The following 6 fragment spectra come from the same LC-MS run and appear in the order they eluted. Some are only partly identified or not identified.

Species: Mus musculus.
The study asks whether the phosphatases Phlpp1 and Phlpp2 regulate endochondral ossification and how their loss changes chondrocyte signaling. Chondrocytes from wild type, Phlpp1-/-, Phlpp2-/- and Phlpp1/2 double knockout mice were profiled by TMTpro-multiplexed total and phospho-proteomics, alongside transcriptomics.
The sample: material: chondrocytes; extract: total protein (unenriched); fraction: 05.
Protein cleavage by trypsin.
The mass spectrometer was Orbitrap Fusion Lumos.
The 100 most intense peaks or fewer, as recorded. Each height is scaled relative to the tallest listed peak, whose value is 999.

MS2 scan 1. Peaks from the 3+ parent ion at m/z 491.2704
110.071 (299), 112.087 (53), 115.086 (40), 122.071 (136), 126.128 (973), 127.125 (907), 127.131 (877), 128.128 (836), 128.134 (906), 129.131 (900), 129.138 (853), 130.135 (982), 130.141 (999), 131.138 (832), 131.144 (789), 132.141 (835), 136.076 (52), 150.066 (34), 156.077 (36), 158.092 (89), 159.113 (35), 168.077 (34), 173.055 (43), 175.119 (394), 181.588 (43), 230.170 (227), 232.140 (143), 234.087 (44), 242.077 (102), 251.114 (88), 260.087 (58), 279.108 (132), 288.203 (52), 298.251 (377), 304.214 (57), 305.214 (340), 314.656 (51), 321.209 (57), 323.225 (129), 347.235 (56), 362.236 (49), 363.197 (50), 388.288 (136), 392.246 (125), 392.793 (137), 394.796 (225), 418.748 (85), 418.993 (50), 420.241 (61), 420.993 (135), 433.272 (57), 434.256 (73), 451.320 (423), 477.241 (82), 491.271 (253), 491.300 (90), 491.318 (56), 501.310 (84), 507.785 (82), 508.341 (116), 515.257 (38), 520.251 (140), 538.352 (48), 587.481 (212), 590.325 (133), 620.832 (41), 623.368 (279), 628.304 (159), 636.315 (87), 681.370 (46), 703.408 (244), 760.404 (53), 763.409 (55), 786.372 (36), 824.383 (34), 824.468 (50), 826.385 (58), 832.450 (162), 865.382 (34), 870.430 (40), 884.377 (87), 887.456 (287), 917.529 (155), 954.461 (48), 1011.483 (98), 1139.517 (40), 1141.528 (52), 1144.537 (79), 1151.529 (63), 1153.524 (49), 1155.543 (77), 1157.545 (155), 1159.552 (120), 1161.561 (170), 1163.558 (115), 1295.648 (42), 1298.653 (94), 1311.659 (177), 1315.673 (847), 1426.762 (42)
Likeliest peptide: [TMTpro]-RGPAGTP[Oxidation]GPEGR
Match confidence: low
Ions assigned: 175.12: y1+, 232.14: y2+, 515.26: y5+, 628.30: y6+, 314.66: y6++, 786.37: y8+, 954.46: y10+, 1011.48: y11+, 507.79: b8++, 620.83: b10++, 158.09: y1-NH3+, 501.31: b2-NH3+, 491.27: precursor+++, 112.09: imm. R-NH3, 305.21: intact tag, 126.13: reporter, 127.13: reporter, 127.13: reporter, 128.13: reporter, 128.13: reporter, 129.13: reporter, 129.14: reporter, 130.14: reporter, 130.14: reporter, 131.14: reporter, 131.14: reporter, 132.14: reporter

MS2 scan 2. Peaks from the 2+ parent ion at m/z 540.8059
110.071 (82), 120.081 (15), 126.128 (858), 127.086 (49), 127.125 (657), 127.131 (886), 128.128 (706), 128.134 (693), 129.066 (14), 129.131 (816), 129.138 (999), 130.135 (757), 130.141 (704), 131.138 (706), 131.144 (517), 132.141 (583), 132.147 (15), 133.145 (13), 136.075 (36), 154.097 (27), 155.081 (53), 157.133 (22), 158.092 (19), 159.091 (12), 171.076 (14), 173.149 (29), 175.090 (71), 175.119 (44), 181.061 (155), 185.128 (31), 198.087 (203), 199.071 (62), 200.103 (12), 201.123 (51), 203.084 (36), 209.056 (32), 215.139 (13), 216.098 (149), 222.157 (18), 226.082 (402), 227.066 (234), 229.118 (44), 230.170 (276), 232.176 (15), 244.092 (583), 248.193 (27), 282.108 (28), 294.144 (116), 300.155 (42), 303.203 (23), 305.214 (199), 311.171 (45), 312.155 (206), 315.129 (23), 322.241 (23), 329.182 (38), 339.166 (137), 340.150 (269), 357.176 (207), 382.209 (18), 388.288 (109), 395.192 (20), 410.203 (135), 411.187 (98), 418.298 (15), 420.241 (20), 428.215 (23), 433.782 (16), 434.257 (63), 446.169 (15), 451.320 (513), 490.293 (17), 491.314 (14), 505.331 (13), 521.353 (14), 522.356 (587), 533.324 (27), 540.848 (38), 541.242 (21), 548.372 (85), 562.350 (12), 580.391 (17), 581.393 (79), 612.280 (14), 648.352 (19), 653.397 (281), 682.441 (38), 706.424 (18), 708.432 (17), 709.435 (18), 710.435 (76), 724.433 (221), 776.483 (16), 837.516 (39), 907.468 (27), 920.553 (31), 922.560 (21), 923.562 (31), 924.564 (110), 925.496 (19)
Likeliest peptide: QDIAMAK[TMTpro]
Match confidence: very high
Backbone bonds with an ion: 5 of 6
Protein match: Signal recognition particle receptor subunit beta (Srprb, P47758)
Stretches of unproven order: Q1-D2
Ions assigned: 451.32: y1+, 522.36: y2+, 653.40: y3+, 724.43: y4+, 837.52: y5+, 244.09: b2+, 357.18: b3+, 428.22: b4+, 505.33: y2-NH3+, 706.42: y4-H2O+, 226.08: b2-H2O+, 227.07: b2-NH3+, 339.17: b3-H2O+, 340.15: b3-NH3+, 410.20: b4-H2O+, 411.19: b4-NH3+, 612.28: b6-H2O+, 216.10: a2+, 329.18: a3+, 157.13: internal IA-CO, 175.09: internal AM-CO, 185.13: internal IA, 201.12: internal DI-CO, 203.08: internal AM, 229.12: internal DI, 300.16: internal DIA, 305.21: intact tag, 126.13: reporter, 127.13: reporter, 127.13: reporter, 128.13: reporter, 128.13: reporter, 129.13: reporter, 129.14: reporter, 130.14: reporter, 130.14: reporter, 131.14: reporter, 131.14: reporter, 132.14: reporter, 132.15: reporter, 133.15: reporter

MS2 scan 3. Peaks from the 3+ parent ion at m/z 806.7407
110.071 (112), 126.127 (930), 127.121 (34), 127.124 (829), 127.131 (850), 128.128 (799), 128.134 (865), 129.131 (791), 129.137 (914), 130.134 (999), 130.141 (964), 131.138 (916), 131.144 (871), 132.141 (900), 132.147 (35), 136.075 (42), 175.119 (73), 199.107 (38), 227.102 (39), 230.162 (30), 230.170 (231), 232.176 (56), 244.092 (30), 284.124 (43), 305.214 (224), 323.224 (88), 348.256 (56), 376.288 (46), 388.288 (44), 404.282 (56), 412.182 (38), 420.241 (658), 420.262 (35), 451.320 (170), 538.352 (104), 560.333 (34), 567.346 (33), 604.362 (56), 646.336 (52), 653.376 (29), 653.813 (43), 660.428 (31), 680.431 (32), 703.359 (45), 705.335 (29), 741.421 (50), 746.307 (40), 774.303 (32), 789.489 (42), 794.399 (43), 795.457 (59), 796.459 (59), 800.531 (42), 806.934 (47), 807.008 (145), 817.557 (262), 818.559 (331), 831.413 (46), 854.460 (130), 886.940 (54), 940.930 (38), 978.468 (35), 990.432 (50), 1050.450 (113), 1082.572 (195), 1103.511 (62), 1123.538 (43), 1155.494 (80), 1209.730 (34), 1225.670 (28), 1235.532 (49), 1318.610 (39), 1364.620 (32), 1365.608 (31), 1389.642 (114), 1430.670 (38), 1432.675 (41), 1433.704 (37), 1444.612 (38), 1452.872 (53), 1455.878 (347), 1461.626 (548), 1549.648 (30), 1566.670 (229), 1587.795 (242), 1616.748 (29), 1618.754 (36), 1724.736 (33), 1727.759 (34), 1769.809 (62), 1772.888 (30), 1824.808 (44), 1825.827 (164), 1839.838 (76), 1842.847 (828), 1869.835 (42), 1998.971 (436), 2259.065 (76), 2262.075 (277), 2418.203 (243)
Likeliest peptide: [TMTpro]-DPEGQPGGELMLGGTDSK[TMTpro] + a sodium ion in place of a proton (+21.982 Da) (site open)
Match confidence: high
Ions assigned: 451.32: y1+, 538.35: y2+, 653.38: y3+, 1225.67: y9+, 1587.80: y13+, 794.40: y13++, 1772.89: y15+, 886.94: y15++, 1998.97: y17+, 420.24: b1+, 646.34: b3+, 703.36: b4+, 831.41: b5+, 2418.20: precursor+, 284.12: internal PEG, 412.18: internal PEGQ, 305.21: intact tag, 126.13: reporter, 127.12: reporter, 127.12: reporter, 127.13: reporter, 128.13: reporter, 128.13: reporter, 129.13: reporter, 129.14: reporter, 130.13: reporter, 130.14: reporter, 131.14: reporter, 131.14: reporter, 132.14: reporter, 132.15: reporter

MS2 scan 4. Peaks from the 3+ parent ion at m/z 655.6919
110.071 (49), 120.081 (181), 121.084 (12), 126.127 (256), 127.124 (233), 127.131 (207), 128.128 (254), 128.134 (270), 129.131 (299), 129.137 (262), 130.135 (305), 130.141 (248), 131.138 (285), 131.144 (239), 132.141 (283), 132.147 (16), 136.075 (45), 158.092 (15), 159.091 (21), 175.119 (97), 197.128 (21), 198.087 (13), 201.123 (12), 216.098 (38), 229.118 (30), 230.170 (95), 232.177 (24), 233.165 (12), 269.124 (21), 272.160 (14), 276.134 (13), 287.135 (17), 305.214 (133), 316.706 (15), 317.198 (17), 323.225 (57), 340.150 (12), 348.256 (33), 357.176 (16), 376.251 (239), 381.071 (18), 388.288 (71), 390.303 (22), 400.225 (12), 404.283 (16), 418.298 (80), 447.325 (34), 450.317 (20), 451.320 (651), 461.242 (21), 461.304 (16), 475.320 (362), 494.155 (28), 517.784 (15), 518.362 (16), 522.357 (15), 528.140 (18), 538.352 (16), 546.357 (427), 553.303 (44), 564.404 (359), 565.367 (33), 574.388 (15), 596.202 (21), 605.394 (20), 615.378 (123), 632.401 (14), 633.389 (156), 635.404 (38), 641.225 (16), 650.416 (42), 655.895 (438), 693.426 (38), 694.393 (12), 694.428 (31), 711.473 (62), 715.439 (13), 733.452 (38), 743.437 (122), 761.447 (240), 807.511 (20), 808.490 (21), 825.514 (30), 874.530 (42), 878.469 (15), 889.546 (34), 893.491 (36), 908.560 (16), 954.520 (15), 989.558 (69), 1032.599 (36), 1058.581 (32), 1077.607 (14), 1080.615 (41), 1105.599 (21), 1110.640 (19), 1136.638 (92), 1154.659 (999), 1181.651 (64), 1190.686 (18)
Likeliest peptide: [TMTpro]-AVTGYPDPYGGEK[TMTpro] selected as M+3
Match confidence: very high
Backbone bonds with an ion: 5 of 12
Protein match: Epiplakin (Eppk1, Q8R0W0)
Stretches of unproven order: T3-G4, Y5-D7, P8-E12
Ions assigned: 451.32: y1+, 954.52: y6+, 376.25: b1+, 475.32: b2+, 633.39: b4+, 615.38: b4-H2O+, 348.26: a1+, 447.33: a2+, 605.39: a4+, 136.08: imm. Y, 305.21: intact tag, 126.13: reporter, 127.12: reporter, 127.13: reporter, 128.13: reporter, 128.13: reporter, 129.13: reporter, 129.14: reporter, 130.14: reporter, 130.14: reporter, 131.14: reporter, 131.14: reporter, 132.14: reporter, 132.15: reporter

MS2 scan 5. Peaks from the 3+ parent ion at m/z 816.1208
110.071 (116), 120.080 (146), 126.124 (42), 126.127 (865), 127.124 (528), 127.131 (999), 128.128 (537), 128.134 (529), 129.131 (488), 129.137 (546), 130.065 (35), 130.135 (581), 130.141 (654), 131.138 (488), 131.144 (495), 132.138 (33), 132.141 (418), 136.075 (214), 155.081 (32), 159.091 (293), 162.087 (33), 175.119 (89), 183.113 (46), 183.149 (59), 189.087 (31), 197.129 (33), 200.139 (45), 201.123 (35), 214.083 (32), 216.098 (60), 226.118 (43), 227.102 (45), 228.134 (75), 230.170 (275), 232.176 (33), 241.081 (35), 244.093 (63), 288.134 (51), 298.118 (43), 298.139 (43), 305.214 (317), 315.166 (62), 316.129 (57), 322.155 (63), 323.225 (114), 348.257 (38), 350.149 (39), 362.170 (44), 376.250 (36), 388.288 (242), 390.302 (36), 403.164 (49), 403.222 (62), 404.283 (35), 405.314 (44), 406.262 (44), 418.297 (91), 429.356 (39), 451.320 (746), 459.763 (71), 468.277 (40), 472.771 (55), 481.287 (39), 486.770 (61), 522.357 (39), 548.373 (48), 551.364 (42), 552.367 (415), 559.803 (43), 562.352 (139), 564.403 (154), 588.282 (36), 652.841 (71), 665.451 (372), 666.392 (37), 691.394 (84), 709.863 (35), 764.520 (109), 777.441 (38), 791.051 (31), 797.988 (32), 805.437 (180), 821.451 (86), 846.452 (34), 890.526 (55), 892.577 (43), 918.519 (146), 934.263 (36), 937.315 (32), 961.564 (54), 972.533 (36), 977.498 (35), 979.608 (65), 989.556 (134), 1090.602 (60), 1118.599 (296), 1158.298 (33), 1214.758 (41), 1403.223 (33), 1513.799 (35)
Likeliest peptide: K[TMTpro]EENLAEWYSQVITK[TMTpro]
Match confidence: very high
Backbone bonds with an ion: 13 of 14
Protein match: Bifunctional glutamate/proline--tRNA ligase (Eprs1, Q8CGC7)
Stretches of unproven order: K1-E2
Ions assigned: 451.32: y1+, 552.37: y2+, 665.45: y3+, 764.52: y4+, 892.58: y5+, 979.61: y6+, 562.35: b2+, 691.39: b3+, 805.44: b4+, 403.22: b4++, 918.52: b5+, 459.76: b5++, 989.56: b6+, 1118.60: b7+, 559.80: b7++, 652.84: b8++, 972.53: b6-NH3+, 486.77: b6-NH3++, 405.31: a1+, 777.44: a4+, 890.53: a5+, 961.56: a6+, 1090.60: a7+, 200.14: internal NL-CO, 216.10: internal SQ, 228.13: internal NL, 244.09: internal EN, 288.13: internal EW-CO, 298.12: internal EW-H2O, 315.17: internal SQV, 316.13: internal EW, 322.16: internal WY-CO, 350.15: internal WY, 136.08: imm. Y, 159.09: imm. W, 305.21: intact tag, 126.12: reporter, 126.13: reporter, 127.12: reporter, 127.13: reporter, 128.13: reporter, 128.13: reporter, 129.13: reporter, 129.14: reporter, 130.14: reporter, 130.14: reporter, 131.14: reporter, 131.14: reporter, 132.14: reporter, 132.14: reporter

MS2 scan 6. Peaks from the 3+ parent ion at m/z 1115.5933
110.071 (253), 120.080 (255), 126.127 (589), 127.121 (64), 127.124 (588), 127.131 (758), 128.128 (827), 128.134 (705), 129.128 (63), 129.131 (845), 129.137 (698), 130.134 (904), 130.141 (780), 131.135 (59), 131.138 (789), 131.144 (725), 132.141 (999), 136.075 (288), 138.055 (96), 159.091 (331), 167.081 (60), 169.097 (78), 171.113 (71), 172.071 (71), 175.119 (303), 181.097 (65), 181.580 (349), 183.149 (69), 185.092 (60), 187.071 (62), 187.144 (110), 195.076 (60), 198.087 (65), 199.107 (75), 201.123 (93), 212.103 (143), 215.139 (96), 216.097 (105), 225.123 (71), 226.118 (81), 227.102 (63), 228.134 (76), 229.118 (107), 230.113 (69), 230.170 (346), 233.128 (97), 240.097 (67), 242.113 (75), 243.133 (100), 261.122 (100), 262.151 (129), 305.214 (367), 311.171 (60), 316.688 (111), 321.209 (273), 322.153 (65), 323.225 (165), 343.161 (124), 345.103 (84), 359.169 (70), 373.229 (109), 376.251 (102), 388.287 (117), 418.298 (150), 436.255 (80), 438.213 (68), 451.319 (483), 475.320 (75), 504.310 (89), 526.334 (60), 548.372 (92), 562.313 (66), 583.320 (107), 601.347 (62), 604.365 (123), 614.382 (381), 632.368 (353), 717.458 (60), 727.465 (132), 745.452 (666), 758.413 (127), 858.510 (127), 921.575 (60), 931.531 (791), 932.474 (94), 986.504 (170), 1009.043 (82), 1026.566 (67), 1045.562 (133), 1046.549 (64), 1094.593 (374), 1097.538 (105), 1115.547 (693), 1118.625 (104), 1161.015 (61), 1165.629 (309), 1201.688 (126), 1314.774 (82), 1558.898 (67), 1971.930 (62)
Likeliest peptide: [TMTpro]-AQQLWYAIIESQTETGTPYMLYK[TMTpro] selected as M+2
Match confidence: very high
Backbone bonds with an ion: 12 of 22
Protein match: Ribonucleoside-diphosphate reductase large subunit (Rrm1, P07742)
Stretches of unproven order: I8-T17, P18-Y19
Ions assigned: 451.32: y1+, 614.38: y2+, 727.47: y3+, 858.51: y4+, 1118.63: y6+, 376.25: b1+, 504.31: b2+, 632.37: b3+, 745.45: b4+, 931.53: b5+, 1094.59: b6+, 1165.63: b7+, 717.46: a4+, 136.08: imm. Y, 159.09: imm. W, 305.21: intact tag, 126.13: reporter, 127.12: reporter, 127.12: reporter, 127.13: reporter, 128.13: reporter, 128.13: reporter, 129.13: reporter, 129.13: reporter, 129.14: reporter, 130.13: reporter, 130.14: reporter, 131.14: reporter, 131.14: reporter, 131.14: reporter, 132.14: reporter